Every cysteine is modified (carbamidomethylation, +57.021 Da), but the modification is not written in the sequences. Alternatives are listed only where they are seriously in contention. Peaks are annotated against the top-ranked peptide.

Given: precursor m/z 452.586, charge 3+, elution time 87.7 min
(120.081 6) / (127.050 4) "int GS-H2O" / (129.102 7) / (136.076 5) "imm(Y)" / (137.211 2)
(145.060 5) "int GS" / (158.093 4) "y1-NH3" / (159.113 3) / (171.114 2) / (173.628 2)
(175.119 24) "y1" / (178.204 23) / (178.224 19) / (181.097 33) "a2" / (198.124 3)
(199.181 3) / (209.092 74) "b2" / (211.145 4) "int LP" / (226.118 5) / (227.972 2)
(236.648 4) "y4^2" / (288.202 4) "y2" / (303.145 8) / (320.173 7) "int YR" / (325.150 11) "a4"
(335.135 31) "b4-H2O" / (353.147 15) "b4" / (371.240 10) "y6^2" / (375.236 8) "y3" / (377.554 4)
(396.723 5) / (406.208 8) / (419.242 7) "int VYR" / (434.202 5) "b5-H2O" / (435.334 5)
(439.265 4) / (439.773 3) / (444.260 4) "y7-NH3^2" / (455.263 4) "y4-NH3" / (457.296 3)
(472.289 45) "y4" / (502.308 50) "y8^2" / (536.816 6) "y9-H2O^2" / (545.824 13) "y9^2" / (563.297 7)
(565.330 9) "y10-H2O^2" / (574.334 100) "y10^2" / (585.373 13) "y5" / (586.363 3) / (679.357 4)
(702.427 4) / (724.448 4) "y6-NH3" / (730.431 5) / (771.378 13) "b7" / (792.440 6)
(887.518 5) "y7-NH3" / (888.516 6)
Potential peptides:
1. (pyro)-QPGSVYRLPSLR (very strong, 99%)
Monoisotopic mass: 1354.7357 Da
Bond coverage: 9 of 11
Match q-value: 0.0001
Observed mass: 1354.736 Da
Order taken from the database: Q1-P2, V5-Y6

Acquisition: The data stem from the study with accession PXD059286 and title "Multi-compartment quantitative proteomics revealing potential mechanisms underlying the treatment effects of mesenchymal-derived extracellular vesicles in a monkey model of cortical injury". Species of origin: Macaca mulatta. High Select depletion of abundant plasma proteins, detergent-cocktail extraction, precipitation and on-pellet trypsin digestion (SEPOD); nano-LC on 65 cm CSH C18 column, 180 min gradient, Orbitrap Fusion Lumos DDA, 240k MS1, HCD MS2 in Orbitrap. Recorded for this sample: material: depleted plasma; health: cortical injury of primary motor cortex; time: 14 days after injury (before second infusion). Digestion: trypsin. These are HCD spectra acquired on Orbitrap Fusion Lumos.